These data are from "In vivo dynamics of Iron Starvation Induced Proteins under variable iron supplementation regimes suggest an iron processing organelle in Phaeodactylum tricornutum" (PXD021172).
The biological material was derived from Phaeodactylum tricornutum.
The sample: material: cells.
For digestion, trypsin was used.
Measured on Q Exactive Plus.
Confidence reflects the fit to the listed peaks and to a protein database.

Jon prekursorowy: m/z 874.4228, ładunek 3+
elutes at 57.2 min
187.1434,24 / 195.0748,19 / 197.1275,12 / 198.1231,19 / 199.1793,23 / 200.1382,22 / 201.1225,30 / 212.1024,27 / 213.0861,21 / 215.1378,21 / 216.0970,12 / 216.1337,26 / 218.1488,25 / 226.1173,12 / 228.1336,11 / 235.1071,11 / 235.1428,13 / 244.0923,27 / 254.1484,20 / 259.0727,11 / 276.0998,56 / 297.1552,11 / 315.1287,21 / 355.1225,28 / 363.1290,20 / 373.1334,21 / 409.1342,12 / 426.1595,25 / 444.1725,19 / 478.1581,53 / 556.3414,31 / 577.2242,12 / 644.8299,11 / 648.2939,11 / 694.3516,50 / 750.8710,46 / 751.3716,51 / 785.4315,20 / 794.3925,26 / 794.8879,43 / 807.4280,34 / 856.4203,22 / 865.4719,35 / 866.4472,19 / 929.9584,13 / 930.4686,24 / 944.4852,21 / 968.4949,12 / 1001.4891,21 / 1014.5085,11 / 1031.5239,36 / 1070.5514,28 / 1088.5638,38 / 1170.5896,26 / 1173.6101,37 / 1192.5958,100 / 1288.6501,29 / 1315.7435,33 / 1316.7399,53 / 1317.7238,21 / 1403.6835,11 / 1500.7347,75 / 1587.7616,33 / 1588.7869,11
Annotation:
218.15  y2+
297.16  y6++
694.35  y7+
807.43  y8+
944.49  y9+
1031.52  y10+
1288.65  y13+
644.83  y13++
1403.68  y14+
1500.73  y15+
750.87  y15++
1587.76  y16+
794.39  y16++
929.96  y19++
276.10  b2+
363.13  b3+
478.16  b4+
577.22  b5+
200.14  y2-H2O+
201.12  y2-NH3+
1014.51  y10-NH3+
212.10  b2-CH4SO+
259.07  b2-NH3+
216.10  internal-TGG
751.37  y15++ isotope
794.89  y16++ isotope
Suggested sequence: M(+15.99)QSDVWGTISPDGSISHITGGNFAK, fairly confident, 90%
Modified residues: oxidation on M1; Molecular formula: C113H173N31O39S; Calculated monoisotopic mass: 2620.2228 Da; Bonds covered: 15 of 24; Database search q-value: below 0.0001; Observed mass: 2620.247 Da; Order taken from the database: M1-Q2, G7-I9, G13-I15, G20-F23, A24-K25